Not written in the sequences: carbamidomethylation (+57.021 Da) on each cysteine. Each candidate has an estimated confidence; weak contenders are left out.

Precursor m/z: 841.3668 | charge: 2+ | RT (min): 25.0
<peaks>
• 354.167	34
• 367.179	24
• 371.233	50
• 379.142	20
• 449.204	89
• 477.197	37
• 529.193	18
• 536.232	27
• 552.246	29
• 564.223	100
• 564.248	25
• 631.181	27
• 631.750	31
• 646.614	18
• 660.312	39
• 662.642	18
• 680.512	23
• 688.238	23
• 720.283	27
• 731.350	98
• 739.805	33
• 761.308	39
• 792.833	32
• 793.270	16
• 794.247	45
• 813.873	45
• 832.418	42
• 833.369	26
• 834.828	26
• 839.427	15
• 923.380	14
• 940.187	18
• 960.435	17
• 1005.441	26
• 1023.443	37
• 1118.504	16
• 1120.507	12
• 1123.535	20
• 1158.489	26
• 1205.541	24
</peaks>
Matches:
  PTDYSCQVACEVPR 80%
  something unlisted 20%
Precursor neutral mass: 1680.719 Da
Fragment annotation: b(5) = 564.223; y(6) = 731.350; a(4) = 449.204; y(3) = 371.233; y(5) = 660.312; b(4) = 477.197; y(13)++ = 792.833; a(5) = 536.232; y(10) = 1205.541; y(9) = 1118.504

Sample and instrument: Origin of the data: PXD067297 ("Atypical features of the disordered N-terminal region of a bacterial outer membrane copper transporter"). The sample was obtained from Caulobacter vibrioides NA1000. For digestion, trypsin was used. Instrument of acquisition: timsTOF Pro.